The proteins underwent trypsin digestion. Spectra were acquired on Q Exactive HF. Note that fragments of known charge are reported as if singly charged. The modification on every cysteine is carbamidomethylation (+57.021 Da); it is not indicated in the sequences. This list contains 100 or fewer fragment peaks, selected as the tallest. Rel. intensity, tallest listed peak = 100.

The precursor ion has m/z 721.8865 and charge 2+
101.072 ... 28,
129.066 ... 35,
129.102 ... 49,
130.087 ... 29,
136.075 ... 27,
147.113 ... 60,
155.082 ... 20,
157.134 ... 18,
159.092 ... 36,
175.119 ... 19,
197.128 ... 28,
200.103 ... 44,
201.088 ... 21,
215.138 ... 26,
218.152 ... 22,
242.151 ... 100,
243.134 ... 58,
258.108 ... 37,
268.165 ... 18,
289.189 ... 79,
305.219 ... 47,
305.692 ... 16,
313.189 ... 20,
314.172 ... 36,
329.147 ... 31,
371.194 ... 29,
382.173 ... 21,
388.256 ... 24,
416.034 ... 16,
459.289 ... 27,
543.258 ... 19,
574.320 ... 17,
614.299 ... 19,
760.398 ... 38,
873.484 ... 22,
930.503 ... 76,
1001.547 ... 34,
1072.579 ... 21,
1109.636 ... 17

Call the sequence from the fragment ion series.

Precursor (2+) at m/z 721.8865: neutral mass 1441.758 Da.

In the y series, reading runs from the C-terminus and begins at water plus a proton (19.018):
y1 147.113: +128.095 = K
y2 218.152: +71.039 = A
y3 289.189: +71.037 = A
y4 388.256: +99.067 = V
y5 459.289: +71.033 = A
y6 574.320: +115.031 = D
y7 760.398: +186.078 = W
y8 873.484: +113.086 = L/I
y9 930.503: +57.019 = G
y10 1001.547: +71.044 = A
y11 1072.579: +71.032 = A
Beyond the last y ion, up to the whole peptide (MH+): 370.19 = unidentified residues

In the b series, reading runs from the N-terminus and begins at a proton (1.007):
b ion 129.066: +128.059 = a gap that fits Q, or A + G (order open)
b ion 242.151: +113.085 = L/I
b ion 371.194: +129.043 = E

The steps fix [128.059 Da]LEAAGLWDAVAAK, where a mass stands for residues that they leave open. L is written for L/I.

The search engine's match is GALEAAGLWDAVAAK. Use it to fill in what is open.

Gap 128.059 -> GA (128.059)
Peptide mass: 1441.757 Da (calculated).

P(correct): 0.99
Ion assignments: 101.07 (a2+), 129.07 (b2+), 129.10 (y1-H2O+), 130.09 (y1-NH3+), 147.11 (y1+), 159.09 (W immonium), 200.10 (internal AAG), 201.09 (internal EA), 215.14 (internal LE-CO), 218.15 (y2+), 242.15 (b3+), 243.13 (internal LE), 289.19 (y3+), 313.19 (internal AAGL), 314.17 (internal ALE), 329.15 (internal EAAG), 371.19 (b4+), 388.26 (y4+), 459.29 (y5+), 574.32 (y6+), 760.40 (y7+), 873.48 (y8+), 930.50 (y9+), 1001.55 (y10+), 1072.58 (y11+)